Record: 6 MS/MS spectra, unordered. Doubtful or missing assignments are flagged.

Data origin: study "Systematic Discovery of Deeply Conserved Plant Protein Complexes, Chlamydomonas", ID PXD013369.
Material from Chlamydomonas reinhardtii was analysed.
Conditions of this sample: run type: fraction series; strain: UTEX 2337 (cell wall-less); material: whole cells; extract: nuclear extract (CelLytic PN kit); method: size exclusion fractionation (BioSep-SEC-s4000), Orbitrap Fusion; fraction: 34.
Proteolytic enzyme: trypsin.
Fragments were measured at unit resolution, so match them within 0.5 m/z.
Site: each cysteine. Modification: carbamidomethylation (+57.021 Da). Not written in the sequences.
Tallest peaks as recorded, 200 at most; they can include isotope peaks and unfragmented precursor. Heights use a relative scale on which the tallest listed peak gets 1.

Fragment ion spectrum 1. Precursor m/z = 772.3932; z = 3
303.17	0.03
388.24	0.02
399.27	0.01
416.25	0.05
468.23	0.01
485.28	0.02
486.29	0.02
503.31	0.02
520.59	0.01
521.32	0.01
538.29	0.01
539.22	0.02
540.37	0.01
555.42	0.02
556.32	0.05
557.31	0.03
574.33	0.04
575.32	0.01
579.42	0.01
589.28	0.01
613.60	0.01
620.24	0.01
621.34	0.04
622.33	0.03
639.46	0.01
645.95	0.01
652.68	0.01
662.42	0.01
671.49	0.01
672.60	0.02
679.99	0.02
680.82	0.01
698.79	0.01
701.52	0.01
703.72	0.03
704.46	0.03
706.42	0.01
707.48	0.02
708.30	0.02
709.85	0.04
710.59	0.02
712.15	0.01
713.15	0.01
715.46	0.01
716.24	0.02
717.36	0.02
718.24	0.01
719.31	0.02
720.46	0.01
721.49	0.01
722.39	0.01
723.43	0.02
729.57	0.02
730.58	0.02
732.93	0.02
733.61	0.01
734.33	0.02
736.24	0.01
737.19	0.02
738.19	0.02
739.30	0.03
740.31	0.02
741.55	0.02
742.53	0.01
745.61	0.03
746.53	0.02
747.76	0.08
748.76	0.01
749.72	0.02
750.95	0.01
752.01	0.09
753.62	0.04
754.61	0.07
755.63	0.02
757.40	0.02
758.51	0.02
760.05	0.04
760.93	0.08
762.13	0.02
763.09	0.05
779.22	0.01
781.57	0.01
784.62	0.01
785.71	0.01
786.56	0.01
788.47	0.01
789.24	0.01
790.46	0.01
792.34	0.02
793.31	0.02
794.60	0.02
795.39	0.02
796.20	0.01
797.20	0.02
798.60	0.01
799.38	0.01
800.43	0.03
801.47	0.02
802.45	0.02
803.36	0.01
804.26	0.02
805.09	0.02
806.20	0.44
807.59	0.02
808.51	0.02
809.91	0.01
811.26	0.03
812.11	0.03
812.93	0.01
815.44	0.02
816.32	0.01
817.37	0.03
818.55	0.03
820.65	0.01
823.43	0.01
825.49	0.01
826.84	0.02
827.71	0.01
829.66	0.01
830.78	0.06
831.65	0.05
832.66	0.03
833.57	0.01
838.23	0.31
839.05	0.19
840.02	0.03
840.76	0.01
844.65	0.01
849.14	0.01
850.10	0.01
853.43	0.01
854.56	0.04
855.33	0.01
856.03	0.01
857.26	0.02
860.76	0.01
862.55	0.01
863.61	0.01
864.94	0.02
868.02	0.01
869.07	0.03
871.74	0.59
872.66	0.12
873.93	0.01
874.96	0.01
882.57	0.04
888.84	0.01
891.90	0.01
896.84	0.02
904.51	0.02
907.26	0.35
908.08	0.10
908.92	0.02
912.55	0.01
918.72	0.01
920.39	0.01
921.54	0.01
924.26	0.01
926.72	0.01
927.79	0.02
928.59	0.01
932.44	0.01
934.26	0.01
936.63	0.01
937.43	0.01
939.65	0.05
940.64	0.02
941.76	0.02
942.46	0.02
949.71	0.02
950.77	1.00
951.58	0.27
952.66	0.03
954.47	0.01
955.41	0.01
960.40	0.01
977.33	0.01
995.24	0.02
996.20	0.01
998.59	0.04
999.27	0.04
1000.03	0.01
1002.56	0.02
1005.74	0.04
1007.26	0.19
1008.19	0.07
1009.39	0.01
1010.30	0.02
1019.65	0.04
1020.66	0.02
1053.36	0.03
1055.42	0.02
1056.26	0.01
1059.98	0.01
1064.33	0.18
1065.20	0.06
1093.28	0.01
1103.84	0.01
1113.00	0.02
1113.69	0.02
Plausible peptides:
- TSNLSAPIIQLSGHAGEVFSMR | probable
Modifications: none
Error: -7.0 ppm
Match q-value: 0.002
Matched peaks:
303.17,b3
416.25,b4
503.31,b5
574.33,b6
575.32,b6 isotope
621.34,y5-H2O
871.74,y16 2+
907.26,y17 2+
950.77,y18 2+
1007.26,y19 2+
1064.33,y20 2+

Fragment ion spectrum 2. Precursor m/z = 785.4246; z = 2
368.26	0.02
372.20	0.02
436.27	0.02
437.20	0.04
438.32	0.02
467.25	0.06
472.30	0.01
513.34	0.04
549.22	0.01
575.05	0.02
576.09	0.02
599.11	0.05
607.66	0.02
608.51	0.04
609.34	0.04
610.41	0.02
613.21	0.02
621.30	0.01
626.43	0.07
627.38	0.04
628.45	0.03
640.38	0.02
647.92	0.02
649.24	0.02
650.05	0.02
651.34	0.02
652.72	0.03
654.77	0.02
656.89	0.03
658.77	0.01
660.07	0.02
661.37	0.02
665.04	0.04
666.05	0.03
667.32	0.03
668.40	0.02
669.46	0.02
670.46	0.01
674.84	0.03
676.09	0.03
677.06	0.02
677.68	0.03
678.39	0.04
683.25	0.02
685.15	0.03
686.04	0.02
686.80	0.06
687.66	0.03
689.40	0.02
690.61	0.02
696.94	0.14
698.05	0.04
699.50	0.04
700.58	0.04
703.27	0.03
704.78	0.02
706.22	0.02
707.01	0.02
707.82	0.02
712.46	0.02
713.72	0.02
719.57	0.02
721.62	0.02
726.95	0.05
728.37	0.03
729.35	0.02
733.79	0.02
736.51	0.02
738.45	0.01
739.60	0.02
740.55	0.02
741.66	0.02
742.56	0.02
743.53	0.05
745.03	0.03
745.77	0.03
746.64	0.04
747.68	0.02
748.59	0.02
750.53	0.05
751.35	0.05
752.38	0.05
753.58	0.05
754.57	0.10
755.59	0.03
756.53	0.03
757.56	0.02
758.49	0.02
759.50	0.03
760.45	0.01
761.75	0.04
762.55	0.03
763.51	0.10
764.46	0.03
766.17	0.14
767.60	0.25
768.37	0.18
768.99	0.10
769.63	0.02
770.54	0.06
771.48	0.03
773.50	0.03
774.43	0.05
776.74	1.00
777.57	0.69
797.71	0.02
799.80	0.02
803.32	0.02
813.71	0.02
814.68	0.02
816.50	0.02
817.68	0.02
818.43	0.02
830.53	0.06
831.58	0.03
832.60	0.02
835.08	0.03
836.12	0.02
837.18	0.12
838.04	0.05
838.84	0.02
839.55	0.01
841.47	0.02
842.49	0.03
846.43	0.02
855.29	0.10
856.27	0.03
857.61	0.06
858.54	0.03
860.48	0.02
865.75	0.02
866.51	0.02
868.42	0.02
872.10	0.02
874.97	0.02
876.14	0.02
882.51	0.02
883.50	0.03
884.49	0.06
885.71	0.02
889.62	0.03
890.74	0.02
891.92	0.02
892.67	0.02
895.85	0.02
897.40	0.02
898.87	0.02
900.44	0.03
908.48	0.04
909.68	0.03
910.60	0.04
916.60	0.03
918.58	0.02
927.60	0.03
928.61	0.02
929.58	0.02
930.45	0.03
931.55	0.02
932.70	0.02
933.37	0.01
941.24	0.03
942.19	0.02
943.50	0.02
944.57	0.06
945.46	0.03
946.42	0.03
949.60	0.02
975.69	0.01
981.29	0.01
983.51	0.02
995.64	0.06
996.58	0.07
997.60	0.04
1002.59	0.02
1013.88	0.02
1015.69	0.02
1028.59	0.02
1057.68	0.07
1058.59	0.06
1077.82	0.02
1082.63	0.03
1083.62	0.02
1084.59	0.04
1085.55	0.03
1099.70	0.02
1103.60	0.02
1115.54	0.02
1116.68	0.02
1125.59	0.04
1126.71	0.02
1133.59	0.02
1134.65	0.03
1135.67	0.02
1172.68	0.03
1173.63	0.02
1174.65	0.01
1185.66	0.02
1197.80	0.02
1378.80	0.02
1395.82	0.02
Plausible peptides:
- QLRDNIGFPGSPLR | likely
Matched peaks:
513.34,b4
626.43,y6
773.50,y7
776.74,precursor-H2O 2+
830.53,y8
831.58,y8 isotope
944.57,b8
945.46,b8 isotope
1057.68,y10
1058.59,y10 isotope
1172.68,y11
1173.63,y11 isotope
1185.66,b11
1395.82,b13

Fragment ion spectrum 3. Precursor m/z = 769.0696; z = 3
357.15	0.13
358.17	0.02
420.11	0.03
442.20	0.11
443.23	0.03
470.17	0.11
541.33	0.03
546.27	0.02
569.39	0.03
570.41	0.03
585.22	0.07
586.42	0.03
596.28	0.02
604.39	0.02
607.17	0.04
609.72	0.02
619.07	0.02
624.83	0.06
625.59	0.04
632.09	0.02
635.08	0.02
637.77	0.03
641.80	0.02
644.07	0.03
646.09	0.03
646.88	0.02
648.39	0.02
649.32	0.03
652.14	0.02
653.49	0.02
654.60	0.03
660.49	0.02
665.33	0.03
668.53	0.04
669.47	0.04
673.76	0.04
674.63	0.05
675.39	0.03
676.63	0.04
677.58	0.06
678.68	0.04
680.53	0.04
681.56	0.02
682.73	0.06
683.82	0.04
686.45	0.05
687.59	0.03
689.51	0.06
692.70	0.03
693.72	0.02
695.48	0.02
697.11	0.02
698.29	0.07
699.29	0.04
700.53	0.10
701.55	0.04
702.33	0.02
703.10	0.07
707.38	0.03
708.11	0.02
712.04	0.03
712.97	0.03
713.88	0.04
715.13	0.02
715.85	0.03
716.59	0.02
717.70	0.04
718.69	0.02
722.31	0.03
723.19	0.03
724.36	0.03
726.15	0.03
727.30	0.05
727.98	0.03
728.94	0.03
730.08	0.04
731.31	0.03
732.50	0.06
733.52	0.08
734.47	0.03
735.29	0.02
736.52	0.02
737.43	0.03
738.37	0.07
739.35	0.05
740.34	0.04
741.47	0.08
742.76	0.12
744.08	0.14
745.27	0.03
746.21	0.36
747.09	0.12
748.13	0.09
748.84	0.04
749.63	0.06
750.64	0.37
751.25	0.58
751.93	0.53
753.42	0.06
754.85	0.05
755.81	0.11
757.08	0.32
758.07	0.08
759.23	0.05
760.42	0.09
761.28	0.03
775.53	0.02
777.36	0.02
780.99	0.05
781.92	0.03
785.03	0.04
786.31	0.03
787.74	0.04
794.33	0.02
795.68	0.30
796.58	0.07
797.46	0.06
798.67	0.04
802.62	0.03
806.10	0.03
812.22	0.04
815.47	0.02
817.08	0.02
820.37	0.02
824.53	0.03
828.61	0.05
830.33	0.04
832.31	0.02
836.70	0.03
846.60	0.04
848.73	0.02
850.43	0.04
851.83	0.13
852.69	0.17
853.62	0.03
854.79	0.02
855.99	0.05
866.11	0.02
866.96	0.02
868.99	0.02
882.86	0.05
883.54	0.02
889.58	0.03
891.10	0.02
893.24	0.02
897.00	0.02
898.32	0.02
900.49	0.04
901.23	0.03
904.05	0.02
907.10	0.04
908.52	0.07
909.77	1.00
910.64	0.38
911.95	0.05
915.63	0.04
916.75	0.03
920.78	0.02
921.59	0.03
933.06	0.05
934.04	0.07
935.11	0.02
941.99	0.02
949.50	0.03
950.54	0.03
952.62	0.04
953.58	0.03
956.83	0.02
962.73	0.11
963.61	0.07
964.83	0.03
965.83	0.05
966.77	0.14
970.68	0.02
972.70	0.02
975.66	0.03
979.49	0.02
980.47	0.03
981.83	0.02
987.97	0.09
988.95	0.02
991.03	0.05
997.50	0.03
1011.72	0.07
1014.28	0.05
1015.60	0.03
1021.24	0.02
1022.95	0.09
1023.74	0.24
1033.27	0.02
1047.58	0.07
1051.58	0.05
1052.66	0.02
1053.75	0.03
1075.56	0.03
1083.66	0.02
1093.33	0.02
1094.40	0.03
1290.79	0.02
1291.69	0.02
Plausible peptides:
- EMNIDLVIEGTGVFIDKVGAGK | confident
Modifications: none
Error: -7.2 ppm
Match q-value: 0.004
Matched peaks:
357.15,b3-H2O
358.17,b3-H2O isotope
470.17,b4-H2O
746.21,y15 2+
751.25,b14-H2O 2+
795.68,y16 2+
815.47,b7
851.83,y17 2+
909.77,y18 2+
987.97,b18 2+
1022.95,y20 2+

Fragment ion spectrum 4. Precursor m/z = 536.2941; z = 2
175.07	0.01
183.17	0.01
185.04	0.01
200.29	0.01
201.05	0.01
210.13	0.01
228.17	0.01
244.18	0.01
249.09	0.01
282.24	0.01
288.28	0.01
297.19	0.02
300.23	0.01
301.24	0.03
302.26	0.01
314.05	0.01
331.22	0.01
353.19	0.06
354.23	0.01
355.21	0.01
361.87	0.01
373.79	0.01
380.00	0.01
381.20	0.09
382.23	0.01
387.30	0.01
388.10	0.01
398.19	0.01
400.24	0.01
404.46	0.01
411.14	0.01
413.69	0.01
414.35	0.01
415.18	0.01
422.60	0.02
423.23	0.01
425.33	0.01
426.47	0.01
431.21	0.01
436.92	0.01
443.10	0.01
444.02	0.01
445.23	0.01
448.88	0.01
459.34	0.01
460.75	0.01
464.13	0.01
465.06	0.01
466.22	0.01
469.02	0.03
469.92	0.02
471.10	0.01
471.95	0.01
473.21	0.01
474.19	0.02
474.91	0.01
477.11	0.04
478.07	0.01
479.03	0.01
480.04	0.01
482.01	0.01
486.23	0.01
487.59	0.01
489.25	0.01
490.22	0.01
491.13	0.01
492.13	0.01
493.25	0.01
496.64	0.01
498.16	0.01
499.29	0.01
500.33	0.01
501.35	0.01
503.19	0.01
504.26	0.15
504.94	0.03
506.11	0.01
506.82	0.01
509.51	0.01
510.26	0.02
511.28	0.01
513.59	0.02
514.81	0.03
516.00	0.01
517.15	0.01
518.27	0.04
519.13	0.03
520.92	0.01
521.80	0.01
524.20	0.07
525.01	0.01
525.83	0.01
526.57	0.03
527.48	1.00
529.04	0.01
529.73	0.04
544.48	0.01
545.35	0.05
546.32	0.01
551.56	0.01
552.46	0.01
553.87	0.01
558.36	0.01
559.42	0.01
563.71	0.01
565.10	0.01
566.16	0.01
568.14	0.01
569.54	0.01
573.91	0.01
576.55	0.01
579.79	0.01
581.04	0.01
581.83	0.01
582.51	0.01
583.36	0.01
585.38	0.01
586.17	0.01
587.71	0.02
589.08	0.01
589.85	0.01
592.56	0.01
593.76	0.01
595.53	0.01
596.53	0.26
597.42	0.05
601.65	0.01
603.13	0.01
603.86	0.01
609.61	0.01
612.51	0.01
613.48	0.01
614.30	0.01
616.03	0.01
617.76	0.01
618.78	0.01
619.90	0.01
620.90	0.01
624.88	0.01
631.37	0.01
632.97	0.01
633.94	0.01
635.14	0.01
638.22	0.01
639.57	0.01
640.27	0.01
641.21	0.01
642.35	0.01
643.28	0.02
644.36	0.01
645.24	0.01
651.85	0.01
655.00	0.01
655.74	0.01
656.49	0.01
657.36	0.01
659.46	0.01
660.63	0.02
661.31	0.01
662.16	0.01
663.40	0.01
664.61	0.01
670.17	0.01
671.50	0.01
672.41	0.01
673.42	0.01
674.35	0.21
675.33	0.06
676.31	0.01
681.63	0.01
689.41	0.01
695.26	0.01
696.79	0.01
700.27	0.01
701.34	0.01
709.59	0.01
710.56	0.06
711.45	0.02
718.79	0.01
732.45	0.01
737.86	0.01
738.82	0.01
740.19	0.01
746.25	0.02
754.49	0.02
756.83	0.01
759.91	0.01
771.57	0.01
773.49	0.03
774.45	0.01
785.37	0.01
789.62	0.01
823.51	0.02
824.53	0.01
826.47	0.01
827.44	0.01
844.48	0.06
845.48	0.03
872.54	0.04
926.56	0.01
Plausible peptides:
- QVAVEMLGPK | likely
Matched peaks:
301.24,y3
381.20,b4-NH3
382.23,b4-NH3 isotope
527.48,precursor-H2O 2+
545.35,y5
546.32,y5 isotope
674.35,y6
675.33,y6 isotope
773.49,y7
774.45,y7 isotope
844.48,y8
845.48,y8 isotope

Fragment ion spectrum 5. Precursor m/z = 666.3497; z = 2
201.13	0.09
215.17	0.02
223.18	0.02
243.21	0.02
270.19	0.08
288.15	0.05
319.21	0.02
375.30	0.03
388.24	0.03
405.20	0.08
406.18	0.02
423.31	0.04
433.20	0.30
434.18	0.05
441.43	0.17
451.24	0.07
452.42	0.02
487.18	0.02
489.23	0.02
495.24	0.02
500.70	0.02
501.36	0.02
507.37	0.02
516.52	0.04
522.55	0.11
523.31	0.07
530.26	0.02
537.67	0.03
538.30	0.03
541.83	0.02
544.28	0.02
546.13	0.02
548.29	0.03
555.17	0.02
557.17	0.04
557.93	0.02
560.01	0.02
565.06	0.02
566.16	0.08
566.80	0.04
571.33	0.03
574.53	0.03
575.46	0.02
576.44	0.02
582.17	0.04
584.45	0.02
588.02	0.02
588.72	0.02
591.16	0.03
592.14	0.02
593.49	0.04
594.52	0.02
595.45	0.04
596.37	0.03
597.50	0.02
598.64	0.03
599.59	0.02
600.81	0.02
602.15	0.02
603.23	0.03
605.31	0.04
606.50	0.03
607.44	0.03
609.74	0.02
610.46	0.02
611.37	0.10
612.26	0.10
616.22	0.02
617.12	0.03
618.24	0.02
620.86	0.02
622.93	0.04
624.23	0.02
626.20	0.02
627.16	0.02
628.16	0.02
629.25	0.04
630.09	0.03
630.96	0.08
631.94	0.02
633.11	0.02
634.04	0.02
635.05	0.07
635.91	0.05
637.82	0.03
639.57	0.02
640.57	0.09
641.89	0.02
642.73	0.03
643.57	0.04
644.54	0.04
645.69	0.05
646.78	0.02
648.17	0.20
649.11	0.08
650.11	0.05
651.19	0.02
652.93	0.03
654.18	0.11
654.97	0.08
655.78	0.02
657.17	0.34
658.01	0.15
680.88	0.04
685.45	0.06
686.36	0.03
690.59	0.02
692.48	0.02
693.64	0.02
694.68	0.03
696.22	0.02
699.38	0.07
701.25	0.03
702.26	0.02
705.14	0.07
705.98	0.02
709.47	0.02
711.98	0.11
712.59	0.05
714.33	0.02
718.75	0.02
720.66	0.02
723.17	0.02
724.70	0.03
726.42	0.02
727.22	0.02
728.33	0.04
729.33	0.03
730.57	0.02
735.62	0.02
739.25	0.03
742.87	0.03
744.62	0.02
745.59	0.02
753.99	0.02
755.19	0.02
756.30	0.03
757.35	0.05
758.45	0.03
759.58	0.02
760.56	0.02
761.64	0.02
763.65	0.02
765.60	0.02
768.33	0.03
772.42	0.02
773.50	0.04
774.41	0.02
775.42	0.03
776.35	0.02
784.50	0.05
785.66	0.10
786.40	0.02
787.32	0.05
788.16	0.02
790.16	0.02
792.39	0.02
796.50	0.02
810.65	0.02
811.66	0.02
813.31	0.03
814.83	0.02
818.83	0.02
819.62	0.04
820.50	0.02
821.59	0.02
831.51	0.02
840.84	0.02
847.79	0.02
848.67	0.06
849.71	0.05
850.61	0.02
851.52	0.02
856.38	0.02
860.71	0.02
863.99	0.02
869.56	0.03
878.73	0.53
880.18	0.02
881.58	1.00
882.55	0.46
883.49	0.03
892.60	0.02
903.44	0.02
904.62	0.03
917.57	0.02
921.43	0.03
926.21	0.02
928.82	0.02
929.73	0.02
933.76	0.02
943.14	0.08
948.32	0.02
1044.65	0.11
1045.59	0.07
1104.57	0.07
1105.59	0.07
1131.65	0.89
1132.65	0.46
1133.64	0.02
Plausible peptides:
- TVSYPVYFVTR | probable
Modifications: none
Error: -5.5 ppm
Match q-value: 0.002
Matched peaks:
201.13,b2
270.19,b3-H2O
288.15,b3
375.30,y3
423.31,a4
433.20,b4-H2O
434.18,b4-H2O isotope
441.43,y7 2+
451.24,b4
452.42,b4 isotope
548.29,b5
657.17,precursor-H2O 2+
685.45,y5
686.36,y5 isotope
784.50,y6
881.58,y7
882.55,y7 isotope
1044.65,y8
1045.59,y8 isotope
1131.65,y9
1132.65,y9 isotope

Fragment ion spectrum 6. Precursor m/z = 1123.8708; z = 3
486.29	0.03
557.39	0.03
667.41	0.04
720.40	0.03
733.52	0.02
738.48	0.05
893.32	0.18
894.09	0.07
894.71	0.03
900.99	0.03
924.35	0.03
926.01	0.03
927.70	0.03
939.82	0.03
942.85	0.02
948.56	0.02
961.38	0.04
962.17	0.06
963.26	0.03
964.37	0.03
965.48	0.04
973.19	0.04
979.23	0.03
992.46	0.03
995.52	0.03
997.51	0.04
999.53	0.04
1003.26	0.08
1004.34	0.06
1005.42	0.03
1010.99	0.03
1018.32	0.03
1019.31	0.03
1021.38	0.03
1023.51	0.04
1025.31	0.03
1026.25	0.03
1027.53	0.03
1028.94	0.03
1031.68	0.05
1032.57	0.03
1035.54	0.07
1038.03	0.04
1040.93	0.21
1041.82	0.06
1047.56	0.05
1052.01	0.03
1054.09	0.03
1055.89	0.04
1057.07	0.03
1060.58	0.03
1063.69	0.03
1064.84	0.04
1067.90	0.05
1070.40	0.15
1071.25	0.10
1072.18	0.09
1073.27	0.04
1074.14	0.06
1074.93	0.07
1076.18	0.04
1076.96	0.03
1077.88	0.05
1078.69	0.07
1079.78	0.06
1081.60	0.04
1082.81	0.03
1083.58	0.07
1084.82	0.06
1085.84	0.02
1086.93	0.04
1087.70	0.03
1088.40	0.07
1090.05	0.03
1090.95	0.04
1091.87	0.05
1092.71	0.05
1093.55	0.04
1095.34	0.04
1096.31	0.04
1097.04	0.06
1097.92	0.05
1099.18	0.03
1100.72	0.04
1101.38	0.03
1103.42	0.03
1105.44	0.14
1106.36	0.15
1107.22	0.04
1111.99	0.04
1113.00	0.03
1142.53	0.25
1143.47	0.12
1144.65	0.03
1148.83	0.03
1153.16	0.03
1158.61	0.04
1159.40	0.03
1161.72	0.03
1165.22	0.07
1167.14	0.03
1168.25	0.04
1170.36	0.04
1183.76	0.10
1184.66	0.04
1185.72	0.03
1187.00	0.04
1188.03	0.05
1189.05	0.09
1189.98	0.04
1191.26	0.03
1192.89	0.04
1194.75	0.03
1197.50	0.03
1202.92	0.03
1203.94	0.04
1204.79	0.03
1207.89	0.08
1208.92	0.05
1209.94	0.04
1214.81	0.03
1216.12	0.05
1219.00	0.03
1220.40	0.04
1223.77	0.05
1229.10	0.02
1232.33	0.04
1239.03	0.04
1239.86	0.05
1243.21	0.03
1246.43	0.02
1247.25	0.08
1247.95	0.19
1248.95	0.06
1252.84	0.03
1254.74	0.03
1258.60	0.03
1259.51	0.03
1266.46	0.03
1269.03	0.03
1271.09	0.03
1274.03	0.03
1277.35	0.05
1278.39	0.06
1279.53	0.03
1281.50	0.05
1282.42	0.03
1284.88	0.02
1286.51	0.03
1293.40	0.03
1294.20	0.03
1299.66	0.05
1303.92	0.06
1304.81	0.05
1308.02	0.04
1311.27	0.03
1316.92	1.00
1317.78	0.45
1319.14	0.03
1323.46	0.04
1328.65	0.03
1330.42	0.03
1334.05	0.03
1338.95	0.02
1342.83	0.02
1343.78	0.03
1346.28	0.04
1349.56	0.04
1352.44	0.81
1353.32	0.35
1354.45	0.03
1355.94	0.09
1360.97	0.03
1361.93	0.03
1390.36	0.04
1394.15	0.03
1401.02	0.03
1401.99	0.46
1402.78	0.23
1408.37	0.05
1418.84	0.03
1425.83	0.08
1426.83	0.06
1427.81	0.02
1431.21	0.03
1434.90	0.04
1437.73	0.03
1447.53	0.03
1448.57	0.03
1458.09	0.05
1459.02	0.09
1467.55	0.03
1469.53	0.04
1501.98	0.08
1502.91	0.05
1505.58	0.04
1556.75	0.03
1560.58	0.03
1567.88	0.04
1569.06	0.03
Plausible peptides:
- FGYSLVAPEAAEELHAQMPVAYFDCALLEK | possible
Matched peaks:
667.41,b6
738.48,b7
1003.26,y17 2+
1035.54,b10
1106.36,b11 or b21 2+
1158.61,y9
1316.92,y23 2+
1328.65,y11
1352.44,y24 2+
1401.99,y25 2+
1425.83,y12 or b26-H2O 2+
1556.75,y13